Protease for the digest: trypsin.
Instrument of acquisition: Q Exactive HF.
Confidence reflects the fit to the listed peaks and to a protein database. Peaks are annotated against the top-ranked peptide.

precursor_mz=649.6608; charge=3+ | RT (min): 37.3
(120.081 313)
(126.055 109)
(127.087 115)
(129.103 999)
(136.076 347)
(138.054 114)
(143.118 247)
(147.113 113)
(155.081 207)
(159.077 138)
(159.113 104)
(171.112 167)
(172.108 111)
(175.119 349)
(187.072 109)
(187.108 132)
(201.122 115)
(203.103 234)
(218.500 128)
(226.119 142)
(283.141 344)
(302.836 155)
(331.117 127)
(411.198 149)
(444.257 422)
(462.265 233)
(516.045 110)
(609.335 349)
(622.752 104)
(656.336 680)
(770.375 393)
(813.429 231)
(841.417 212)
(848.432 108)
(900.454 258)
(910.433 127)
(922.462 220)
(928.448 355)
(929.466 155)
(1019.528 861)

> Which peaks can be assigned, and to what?
y9 = 1019.528, b6 = 656.336, b4 = 444.257, b7 = 770.375, b9 = 928.448, y1 = 175.119, y5 = 609.335, internal PGQ = 283.141, b2-NH3(2+) = 120.081, a9 = 900.454, y4 = 462.265, b8 = 841.417, internal PG = 155.081, internal PGQQ = 411.198, internal AS = 159.077, internal VS = 187.108, b9-H2O = 910.433, internal TV = 201.122, internal PG-CO = 127.087, b3(2+) = 172.108, y7-NH3 = 848.432, internal VS-CO = 159.113

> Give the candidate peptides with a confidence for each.
RVSTPDNASPGQQFTVSR (confident, 99%)

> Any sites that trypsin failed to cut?
The number of missed sites is 1: after R1.

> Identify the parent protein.
Ubiquitin 3 binding protein But2 C-terminal domain-containing protein (ALT_2739, A0AAN4PFT5, Aspergillus lentulus), residues 42 to 59; it is shared, with other genes numbering 1.